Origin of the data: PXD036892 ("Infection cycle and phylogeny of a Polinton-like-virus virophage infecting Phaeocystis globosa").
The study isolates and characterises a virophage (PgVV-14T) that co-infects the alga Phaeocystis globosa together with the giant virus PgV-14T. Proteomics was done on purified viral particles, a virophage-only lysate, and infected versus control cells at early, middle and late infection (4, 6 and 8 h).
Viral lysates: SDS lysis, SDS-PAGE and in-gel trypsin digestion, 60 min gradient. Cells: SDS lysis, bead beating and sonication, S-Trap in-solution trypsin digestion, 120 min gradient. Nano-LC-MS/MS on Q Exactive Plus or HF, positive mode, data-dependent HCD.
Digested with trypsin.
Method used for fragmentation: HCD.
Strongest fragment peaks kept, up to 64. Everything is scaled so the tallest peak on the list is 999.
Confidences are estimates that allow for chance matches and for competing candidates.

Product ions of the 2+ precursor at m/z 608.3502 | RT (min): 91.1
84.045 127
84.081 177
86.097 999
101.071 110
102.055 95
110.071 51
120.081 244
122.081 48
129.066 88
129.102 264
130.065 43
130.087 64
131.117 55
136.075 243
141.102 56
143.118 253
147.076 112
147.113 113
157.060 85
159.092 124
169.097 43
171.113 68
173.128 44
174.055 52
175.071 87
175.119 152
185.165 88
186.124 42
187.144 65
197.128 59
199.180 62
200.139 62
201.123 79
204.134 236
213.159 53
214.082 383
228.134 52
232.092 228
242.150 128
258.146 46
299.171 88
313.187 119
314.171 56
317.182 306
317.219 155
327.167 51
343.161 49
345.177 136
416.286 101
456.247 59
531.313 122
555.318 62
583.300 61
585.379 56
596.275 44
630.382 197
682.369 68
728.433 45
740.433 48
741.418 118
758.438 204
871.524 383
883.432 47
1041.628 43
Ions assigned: y1 +K 147.113, y2 +G 204.134, y3 +L 317.219, y4 +V 416.286, y5 +D 531.313, y6 +V 630.382, y7 +Q 758.438, y8 +L 871.524, y10 +GI 1041.628, b2 +SS 175.071, b3 +G 232.092, b4 +I 345.177, y1-H2O 129.102, y1-NH3 130.087, y2-H2O 186.124, y7-H2O 740.433, y7-NH3 741.418, b2-H2O 157.060, b3-H2O 214.082, b4-H2O 327.167, a2 147.076, a4 317.182, int. GI-CO 143.118, int. GI 171.113, int. VL-CO 185.165, int. QV-CO 200.139, int. VL 213.159, int. QV 228.134, int. LQ 242.150, int. SGI 258.146, int. VDV 314.171, int. QVD 343.161, int. LQVD 456.247, immonium Q-NH3 84.045, immonium K-NH3 84.081, immonium L/I 86.097, immonium Q 101.071
Putative peptide: SSGILQVDVLGK
Estimated probability: 0.99
PTMs: none
Molecular formula: C53H94N14O18
Monoisotopic mass: 1214.6871 Da
Bonds covered: 10 of 11
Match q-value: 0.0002